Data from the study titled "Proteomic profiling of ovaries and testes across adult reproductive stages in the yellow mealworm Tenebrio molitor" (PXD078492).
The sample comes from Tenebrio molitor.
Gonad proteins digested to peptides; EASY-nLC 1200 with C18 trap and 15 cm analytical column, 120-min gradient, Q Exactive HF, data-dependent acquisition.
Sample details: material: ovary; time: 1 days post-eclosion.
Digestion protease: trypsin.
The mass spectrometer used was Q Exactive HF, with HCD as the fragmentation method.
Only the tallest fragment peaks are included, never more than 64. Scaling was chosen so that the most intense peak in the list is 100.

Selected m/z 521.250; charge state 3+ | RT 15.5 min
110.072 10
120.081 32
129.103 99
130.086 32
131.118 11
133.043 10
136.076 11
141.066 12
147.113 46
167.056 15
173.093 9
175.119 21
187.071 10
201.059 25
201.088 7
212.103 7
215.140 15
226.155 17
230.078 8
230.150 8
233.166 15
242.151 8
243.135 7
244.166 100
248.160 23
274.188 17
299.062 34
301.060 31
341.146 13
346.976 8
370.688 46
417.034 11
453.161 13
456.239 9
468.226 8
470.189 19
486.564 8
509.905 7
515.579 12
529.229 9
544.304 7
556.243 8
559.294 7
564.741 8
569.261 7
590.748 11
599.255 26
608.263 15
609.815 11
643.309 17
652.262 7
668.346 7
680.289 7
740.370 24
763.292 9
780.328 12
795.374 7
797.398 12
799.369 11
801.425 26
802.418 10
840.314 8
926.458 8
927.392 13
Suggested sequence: NDNHRFDGTASVTK
P(correct): 99%
Modifications: none | Chemical formula: C64H100N22O24 | Bonds covered: 7 of 13
Peak identities: 147.113 [y1 +K], 248.160 [y2 +T], 609.815 [y11^2+], 230.078 [b2 +ND], 529.229 [b9^2+], 564.741 [b10^2+ +A], 608.263 [b11^2+ +S], 129.103 [y1-H2O], 130.086 [y1-NH3], 230.150 [y2-H2O], 470.189 [b8-NH3^2+], 599.255 [b11-H2O^2+], 515.579 [p-NH3^3+], 110.072 [immonium H], 120.081 [immonium F]